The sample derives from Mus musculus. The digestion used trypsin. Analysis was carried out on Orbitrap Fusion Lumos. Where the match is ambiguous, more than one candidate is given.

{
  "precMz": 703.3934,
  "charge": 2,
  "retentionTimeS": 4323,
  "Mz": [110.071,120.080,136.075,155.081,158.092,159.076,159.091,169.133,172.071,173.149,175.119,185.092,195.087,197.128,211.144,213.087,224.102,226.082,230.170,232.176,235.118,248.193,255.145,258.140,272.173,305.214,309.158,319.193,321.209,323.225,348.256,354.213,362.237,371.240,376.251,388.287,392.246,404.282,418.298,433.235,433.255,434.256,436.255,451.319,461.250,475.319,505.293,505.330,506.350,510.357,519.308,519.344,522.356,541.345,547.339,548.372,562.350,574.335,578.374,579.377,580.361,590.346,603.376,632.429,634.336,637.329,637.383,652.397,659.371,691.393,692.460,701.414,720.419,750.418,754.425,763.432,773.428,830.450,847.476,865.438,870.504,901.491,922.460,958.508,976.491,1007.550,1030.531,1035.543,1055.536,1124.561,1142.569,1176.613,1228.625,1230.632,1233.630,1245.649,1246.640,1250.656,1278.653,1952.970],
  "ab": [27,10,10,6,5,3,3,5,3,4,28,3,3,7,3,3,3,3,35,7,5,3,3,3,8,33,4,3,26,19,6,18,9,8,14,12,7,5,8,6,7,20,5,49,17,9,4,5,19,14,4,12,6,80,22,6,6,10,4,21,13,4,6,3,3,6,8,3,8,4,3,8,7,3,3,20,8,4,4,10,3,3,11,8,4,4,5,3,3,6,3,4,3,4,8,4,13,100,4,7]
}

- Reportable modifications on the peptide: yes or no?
  Yes; a TMTpro tag on the N-terminus and carbamidomethylation on C2.

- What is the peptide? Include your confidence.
  1. (tmtpro)-AC(cam)TIDGLPVR, firm

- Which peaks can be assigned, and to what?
  541.345 is y5, 305.214 is cleaved tag, 175.119 is y1, 354.213 is y3-NH3, 376.251 is b1, 922.460 is b6, 865.438 is b5, 371.240 is y3, 637.329 is b3, 348.256 is a1, 158.092 is y1-NH3, 1030.531 is y9, 1007.550 is a7, 870.504 is y8, 1035.543 is b7, 750.418 is b4